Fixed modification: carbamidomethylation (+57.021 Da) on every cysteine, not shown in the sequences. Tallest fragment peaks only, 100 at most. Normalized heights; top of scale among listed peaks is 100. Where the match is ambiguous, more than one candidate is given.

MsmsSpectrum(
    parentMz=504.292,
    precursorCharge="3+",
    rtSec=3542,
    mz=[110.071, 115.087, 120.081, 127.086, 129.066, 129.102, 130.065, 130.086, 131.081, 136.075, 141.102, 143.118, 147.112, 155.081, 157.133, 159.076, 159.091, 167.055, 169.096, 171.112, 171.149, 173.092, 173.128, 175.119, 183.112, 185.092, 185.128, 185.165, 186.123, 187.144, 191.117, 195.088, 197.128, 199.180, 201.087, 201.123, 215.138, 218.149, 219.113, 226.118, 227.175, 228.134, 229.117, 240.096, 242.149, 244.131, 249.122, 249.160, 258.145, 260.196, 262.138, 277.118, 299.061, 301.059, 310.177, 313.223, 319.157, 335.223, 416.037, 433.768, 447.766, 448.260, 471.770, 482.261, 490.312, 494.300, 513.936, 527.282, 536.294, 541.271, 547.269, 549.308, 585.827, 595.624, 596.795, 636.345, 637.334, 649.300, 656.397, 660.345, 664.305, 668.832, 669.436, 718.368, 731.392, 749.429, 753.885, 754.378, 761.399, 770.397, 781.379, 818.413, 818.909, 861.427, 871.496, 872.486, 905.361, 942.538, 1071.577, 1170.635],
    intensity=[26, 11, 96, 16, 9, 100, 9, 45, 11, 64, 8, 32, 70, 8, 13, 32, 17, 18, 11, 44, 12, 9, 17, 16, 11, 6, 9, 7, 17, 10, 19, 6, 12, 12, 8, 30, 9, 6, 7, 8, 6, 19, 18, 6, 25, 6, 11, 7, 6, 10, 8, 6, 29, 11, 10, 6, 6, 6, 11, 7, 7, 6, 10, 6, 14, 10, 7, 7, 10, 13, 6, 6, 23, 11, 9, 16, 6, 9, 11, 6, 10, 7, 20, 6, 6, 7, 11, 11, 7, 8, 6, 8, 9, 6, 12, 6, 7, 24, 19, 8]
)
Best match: LGAVVEASDVRPAVK [99%]
Modified residues: none
Theoretical neutral mass: 1509.8515 Da
Matched intensity: 32%
Order not fixed by the main ion series: L1-G2, S8-D9, V10-V14
Fragment ions:
129.10,y1-H2O
130.09,y1-NH3
143.12,a2
147.11,y1
171.11,b2
228.13,int(GAV)
242.15,b3
335.22,y6++
471.77,y9++
527.28,y10-H2O++
536.29,y10++
585.83,y11++
669.44,y6
871.50,y8
942.54,y9
1071.58,y10
1170.64,y11

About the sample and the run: The protease used was trypsin. Spectra were acquired by HCD fragmentation; the instrument was Q Exactive Plus.